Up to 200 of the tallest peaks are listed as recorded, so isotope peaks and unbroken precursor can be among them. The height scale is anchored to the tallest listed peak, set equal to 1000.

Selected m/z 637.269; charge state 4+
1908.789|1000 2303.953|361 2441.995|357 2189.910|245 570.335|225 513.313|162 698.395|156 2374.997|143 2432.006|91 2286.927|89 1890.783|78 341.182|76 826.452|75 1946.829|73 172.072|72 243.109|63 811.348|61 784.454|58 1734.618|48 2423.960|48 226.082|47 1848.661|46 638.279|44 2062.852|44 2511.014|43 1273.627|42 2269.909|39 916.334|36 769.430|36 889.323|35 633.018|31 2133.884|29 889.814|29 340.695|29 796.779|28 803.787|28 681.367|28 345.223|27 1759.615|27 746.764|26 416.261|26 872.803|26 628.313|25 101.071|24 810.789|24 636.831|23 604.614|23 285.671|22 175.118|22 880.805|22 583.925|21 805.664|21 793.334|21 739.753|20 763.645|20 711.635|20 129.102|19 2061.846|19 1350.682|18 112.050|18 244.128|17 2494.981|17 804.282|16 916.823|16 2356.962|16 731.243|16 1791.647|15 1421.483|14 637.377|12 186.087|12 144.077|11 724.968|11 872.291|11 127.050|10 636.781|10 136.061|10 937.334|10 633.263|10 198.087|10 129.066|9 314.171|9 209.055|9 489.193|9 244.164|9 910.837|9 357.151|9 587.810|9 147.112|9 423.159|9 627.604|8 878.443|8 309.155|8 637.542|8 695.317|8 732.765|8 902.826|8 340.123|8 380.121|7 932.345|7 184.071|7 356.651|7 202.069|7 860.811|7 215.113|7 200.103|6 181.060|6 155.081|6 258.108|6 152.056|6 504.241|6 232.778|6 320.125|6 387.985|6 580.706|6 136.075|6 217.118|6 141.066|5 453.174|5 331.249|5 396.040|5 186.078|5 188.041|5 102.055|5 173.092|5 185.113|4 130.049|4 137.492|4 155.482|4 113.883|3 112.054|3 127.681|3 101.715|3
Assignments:
y1 +R: 175.118
y3 +GL: 345.223
y4 +A: 416.261
y5 +P: 513.313
y6 +G: 570.335
y6^2: 285.671
y7 +Q: 698.395
y8 +A: 769.430
y9 +G: 826.452
y15: 1350.682
y21: 1946.829
y22 +D: 2061.846
y24 +GA: 2189.910
y25 +N: 2303.953
y26 +A: 2374.997
y27 +G: 2432.006
b2 +NG: 172.072
b3 +A: 243.109
b4 +N: 357.151
b16: 1421.483
b21: 1848.661
y7-NH3: 681.367
y25-NH3: 2286.927
y26-H2O: 2356.962
b3-NH3: 226.082
b4-NH3: 340.123
b20-H2O: 1759.615
a2: 144.077
a3: 215.113
parent-NH3^4: 633.018
int GA: 129.066
int GP: 155.081
int AN: 186.087
int AQ: 200.103
int AGE: 258.108
imm(Q): 101.071
imm(E): 102.055
parent-NH3^4+i: 633.263
y22+i: 2062.852
Best match: NGANGADGEAGEDGPAGNQGAQGPAGLR, carrying a calcium ion in place of two protons (+37.947 Da) at an undetermined site (90%)
Measured neutral mass: 2545.047 Da

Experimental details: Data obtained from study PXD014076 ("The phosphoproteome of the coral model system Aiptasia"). Species sampled: Exaiptasia diaphana. Conditions of this sample: material: whole anemones; extract: TiO2 phosphopeptide enrichment after high pH fractionation. Digestion: trypsin. Fragment peaks have been charge-reduced to 1+ wherever their charge could be determined.